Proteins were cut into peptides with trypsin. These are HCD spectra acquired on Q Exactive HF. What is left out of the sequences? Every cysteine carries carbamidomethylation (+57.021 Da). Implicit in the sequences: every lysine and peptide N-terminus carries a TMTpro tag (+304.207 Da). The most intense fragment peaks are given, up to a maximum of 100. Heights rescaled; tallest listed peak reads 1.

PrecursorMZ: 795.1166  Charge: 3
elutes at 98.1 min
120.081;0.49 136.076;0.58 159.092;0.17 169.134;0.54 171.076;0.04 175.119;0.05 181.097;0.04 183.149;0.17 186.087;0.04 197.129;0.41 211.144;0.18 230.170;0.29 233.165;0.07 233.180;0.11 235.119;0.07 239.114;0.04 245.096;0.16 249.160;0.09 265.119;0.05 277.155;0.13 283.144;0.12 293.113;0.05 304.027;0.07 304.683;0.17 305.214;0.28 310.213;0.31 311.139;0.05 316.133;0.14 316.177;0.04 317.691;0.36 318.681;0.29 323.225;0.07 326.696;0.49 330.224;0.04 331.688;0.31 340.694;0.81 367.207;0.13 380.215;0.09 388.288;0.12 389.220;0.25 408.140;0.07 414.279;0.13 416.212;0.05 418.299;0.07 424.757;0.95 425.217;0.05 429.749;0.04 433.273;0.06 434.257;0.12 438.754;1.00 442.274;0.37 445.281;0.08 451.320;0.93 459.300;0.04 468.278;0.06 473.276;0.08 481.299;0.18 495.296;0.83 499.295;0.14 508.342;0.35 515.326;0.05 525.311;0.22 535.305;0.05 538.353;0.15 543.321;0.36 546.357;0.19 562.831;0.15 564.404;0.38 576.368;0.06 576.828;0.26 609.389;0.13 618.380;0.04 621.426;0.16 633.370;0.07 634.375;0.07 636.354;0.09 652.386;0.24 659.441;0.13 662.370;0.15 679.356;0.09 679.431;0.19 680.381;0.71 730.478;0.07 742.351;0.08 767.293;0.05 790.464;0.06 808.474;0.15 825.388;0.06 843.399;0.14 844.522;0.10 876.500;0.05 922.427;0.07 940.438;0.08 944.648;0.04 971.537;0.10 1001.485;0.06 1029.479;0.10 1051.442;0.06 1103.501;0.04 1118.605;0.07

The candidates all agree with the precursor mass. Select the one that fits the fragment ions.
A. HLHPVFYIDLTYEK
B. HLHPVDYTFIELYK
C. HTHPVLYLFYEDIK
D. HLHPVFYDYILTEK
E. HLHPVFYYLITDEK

The answer is C, HTHPVLYLFYEDIK. b and y ions matched in the spectrum: 3 for A, 3 for B, 16 for C, 3 for D and 3 for E.

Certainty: 99%
What each peak is: imm(F) at 120.081, imm(Y) at 136.076, internal PV-CO at 169.134, internal PV at 197.129, internal HP at 235.119, internal TH at 239.114, internal LY-CO at 249.160, internal YE-CO at 265.119, internal LY at 277.155, internal FY-CO at 283.144, internal YE at 293.113, intact tag at 305.214, internal PVL at 310.213, internal FY at 311.139, b3-H2O 2+ at 331.688, b3 2+ at 340.694, b4-H2O 2+ at 380.215, b4 2+ at 389.220, internal YED at 408.140, a1 at 414.279, b5-H2O 2+ at 429.749, b5 2+ at 438.754, b1 at 442.274, y1 at 451.320, internal PVLY at 473.276, b6 2+ at 495.296, a2 at 515.326, b2-H2O at 525.311, b2 at 543.321, y2 at 564.404, b7 2+ at 576.828, b8 2+ at 633.370, a3 at 652.386, b3-H2O at 662.370, y3 at 679.431, b3 at 680.381, y4-H2O at 790.464, y4 at 808.474, b5 at 876.500, y5 at 971.537, y6 at 1118.605
Probable co-eluting peptide: GALLANFLTQGQVCCNGTR/3 at m/z 795.41, with y1 at 175.119, b2 at 433.273, b3 at 546.357, b4 at 659.441, b5 at 730.478, y6 at 767.293, b6 at 844.522, y9 at 1051.442